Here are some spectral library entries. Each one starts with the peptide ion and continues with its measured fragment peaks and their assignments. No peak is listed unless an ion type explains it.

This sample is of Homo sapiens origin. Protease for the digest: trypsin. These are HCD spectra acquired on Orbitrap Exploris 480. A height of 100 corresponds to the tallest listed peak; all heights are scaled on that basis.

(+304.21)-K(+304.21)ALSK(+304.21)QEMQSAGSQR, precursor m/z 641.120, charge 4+
mz:112.087 ab:13 "immonium R-17";
mz:157.109 ab:10 "y1-18";
mz:158.093 ab:17 "y1-17";
mz:175.119 ab:100 "y1";
mz:303.178 ab:10 "y2";
mz:305.214 ab:47 "tag ion";
mz:369.262 ab:10 "b1^2+";
mz:404.781 ab:10 "b2^2+";
mz:447.232 ab:15 "y4";
mz:518.268 ab:15 "y5";
mz:523.681 ab:9 "b6^3+";
mz:566.698 ab:11 "b7^3+";
mz:605.299 ab:25 "y6";
mz:733.361 ab:16 "y7";
mz:864.399 ab:31 "y8";
mz:993.442 ab:19 "y9";
mz:1121.505 ab:16 "y10";
mz:1553.802 ab:7 "y11"
ID confidence: secure, 99%

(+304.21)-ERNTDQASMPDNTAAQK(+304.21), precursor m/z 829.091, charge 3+
mz:305.215 ab:36 "tag ion";
mz:327.130 ab:46 "internal PDN";
mz:434.258 ab:22 "b1";
mz:451.320 ab:100 "y1";
mz:460.741 ab:43 "b5^2+";
mz:579.378 ab:39 "y2";
mz:595.295 ab:25 "b8-17^2+";
mz:603.805 ab:64 "b8^2+";
mz:650.413 ab:94 "y3";
mz:721.453 ab:47 "y4";
mz:920.475 ab:60 "b5";
mz:1309.650 ab:74 "a9";
mz:1337.652 ab:40 "b9";
mz:1549.723 ab:22 "b11"
ID confidence: secure, 99%

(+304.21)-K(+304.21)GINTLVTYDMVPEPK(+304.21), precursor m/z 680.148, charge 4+
mz:136.076 ab:24 "immonium Y";
mz:199.108 ab:32 "internal PE-28";
mz:201.123 ab:4 "internal VT";
mz:227.103 ab:25 "internal PE";
mz:237.123 ab:7 "internal TY-28";
mz:265.118 ab:4 "internal TY";
mz:274.690 ab:17 "y2^2+";
mz:279.097 ab:4 "internal YD";
mz:305.215 ab:15 "tag ion";
mz:380.145 ab:9 "internal TYD";
mz:451.320 ab:33 "y1";
mz:454.315 ab:6 "b3^2+";
mz:511.336 ab:15 "b4^2+";
mz:548.373 ab:100 "y2";
mz:552.855 ab:7 "b5-18^2+";
mz:561.860 ab:45 "b5^2+";
mz:609.395 ab:6 "b6-18^2+";
mz:618.402 ab:48 "b6^2+";
mz:659.401 ab:5 "y3-18";
mz:667.936 ab:34 "b7^2+";
mz:677.416 ab:4 "y3";
mz:709.459 ab:10 "b8-18^2+";
mz:718.460 ab:11 "b8^2+";
mz:774.468 ab:33 "y4";
mz:848.994 ab:3 "b10-17^2+";
mz:857.504 ab:25 "b10^2+"
ID confidence: secure, 99%